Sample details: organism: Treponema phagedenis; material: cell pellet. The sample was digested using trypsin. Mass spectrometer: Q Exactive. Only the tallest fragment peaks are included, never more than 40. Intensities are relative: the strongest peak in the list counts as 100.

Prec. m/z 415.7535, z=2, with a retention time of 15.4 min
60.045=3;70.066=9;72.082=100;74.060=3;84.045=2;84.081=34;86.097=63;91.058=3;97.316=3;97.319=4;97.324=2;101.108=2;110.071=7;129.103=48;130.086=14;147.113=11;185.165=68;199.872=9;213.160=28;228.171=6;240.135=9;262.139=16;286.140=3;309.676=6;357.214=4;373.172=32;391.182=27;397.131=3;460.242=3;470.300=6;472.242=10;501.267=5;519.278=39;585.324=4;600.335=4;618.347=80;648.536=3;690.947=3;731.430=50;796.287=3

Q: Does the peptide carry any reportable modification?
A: The answer is no.

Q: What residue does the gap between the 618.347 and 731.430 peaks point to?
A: It works out to 113.083, which fits leucine or isoleucine (L/I) (residue mass 113.084).

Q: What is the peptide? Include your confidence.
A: VLVKEDK (secure)

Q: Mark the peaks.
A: immonium V 72.08, immonium E-H2O 84.05, immonium K-NH3 84.08, immonium L/I 86.10, immonium K 101.11, y1-H2O 129.10, y1-NH3 130.09, y1 147.11, a2 185.17, b2 213.16, internal VK 228.17, y2 262.14, y5²⁺ 309.68, y6-H2O²⁺ 357.21, y3-H2O 373.17, y3 391.18, internal LVKE 470.30, internal VKED 472.24, y4-H2O 501.27, y4 519.28, y5-H2O 600.34, y5 618.35, y6 731.43